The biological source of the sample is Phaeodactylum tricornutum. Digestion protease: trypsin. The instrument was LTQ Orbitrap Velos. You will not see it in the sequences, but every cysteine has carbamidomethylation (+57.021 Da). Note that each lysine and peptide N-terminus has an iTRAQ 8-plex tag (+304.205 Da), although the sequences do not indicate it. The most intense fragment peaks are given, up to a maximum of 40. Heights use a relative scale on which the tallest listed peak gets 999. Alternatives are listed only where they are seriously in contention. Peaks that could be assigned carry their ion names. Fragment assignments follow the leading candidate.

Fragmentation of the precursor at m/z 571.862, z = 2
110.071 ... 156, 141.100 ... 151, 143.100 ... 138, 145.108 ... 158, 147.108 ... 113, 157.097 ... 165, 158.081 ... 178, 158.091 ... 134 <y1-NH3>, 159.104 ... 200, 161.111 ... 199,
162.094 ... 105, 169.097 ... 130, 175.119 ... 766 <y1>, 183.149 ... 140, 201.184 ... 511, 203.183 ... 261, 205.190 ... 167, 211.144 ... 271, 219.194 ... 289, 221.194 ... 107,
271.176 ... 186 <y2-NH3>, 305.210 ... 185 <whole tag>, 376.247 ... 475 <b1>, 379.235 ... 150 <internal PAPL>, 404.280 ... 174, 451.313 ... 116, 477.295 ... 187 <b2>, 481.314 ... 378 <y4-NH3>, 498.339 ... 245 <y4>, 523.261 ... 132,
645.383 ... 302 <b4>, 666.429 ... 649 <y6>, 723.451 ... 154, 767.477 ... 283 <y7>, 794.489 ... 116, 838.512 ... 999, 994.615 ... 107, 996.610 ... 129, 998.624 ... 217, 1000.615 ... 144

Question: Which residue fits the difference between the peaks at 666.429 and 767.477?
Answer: The gap equals 101.048 and corresponds to threonine (T), which has a residue mass of 101.048.

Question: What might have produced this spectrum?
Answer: ATPAPLIR, 0.95